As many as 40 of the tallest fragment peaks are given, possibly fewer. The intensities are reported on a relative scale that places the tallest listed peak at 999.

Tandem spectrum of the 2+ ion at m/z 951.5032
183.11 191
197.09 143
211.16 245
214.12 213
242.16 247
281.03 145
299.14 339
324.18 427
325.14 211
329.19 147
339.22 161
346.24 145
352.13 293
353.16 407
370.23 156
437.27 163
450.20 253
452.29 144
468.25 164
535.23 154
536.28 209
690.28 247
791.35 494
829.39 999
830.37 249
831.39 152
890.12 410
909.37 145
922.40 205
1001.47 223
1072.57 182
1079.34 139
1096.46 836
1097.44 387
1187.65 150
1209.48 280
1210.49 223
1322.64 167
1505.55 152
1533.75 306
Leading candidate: QLGAPLLISSMTGGTEQAK
Estimated confidence: high, 99%
Other candidates: -
Modifications: none
Molecular formula: C81H140N22O28S
Calculated monoisotopic mass: 1900.9928 Da
Error: -0.5 ppm
Intensity explained: 51%
Bond coverage: 10 of 18
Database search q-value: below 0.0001
Source protein: Isopentenyl-diphosphate delta-isomerase (fni, Q115F6)
Position in protein: 60-78
Order not shown by the fragments: Q1-L2, P5-L6, G13-E16, Q17-K19
Labelled peaks: 214.12 = a2 | 242.16 = b2 | 281.03 = b3-18 | 299.14 = b3 | 329.19 = y3-17 | 346.24 = y3 | 352.13 = b4-18 | 353.16 = b4-17 | 370.23 = b4 | 450.20 = b5-17 | 690.28 = y7 | 791.35 = y8 | 922.40 = y9 | 1079.34 = y11-17 | 1096.46 = y11 | 1097.44 = y11 M+1 | 1209.48 = y12 | 1210.49 = y12 M+1 | 1322.64 = y13

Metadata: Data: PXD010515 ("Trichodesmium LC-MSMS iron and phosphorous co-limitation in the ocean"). Sample from Trichodesmium erythraeum IMS101. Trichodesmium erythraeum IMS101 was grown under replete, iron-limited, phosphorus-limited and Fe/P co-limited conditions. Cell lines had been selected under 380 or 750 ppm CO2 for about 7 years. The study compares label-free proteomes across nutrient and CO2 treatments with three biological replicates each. Conditions of this sample: strain: IMS101. Proteins were digested with trypsin. MS instrument: Orbitrap Fusion. Expect fragment mass errors of up to 0.5 m/z.